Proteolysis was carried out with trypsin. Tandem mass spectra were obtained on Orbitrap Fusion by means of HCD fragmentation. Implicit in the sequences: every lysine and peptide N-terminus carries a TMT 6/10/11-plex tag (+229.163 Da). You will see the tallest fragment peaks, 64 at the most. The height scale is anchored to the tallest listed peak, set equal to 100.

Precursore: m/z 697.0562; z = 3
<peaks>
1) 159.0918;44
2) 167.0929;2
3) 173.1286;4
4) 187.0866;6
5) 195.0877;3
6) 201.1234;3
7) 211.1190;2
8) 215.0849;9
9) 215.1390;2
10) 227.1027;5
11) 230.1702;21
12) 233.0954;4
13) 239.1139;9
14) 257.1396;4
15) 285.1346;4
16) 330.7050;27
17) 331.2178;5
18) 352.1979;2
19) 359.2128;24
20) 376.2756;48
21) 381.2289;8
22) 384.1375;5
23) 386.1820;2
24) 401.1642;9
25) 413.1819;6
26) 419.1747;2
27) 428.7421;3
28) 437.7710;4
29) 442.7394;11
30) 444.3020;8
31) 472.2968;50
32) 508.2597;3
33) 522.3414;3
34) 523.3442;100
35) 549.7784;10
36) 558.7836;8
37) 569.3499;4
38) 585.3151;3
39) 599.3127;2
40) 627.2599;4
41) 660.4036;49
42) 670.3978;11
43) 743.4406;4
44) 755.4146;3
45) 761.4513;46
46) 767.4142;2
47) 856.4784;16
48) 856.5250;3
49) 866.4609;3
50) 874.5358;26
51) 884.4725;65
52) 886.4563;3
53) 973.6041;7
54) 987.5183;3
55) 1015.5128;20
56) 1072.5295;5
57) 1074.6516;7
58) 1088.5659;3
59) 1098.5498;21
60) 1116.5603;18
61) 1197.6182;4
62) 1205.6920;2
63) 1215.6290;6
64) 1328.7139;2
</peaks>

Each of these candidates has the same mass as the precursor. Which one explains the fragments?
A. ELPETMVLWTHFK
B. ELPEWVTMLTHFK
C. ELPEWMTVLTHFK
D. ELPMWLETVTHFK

The peptide is ELPEWMTVLTHFK (C).

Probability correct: 0.99
Assignments: 523.3442 = y2 | 884.4725 = b5 | 472.2968 = b2 | 660.4036 = y3 | 376.2756 = y1 | 761.4513 = y4 | 159.0918 = imm W | 330.7050 = y3^2+ | 874.5358 = y5 | 359.2128 = b1 | 230.1702 = whole tag | 1098.5498 = b7-18 | 1015.5128 = b6 | 1116.5603 = b7 | 856.4784 = a5 | 239.1139 = int(TH) | 401.1642 = int(WMT-18) | 215.0849 = int(MT-18) | 381.2289 = y4^2+ | 444.3020 = a2 | 1074.6516 = y7 | 973.6041 = y6 | 1215.6290 = b8 | 413.1819 = int(PEW) | 331.2178 = a1 | 227.1027 = int(PE) | 569.3499 = b3 | 285.1346 = int(HF) | 1197.6182 = b8-18 | 437.7710 = y5^2+ | 257.1396 = int(HF-28) | 173.1286 = int(TV-28) | 233.0954 = int(MT) | 743.4406 = y4-18 | 201.1234 = int(TV) | 987.5183 = a6 | 856.5250 = y5-18 | 1088.5659 = a7 | 866.4609 = b5-18 | 1328.7139 = b9 | 352.1979 = int(LTH) | 386.1820 = int(THF) | 211.1190 = int(TH-28) | 419.1747 = int(WMT) | 215.1390 = int(LT) | 1205.6920 = y8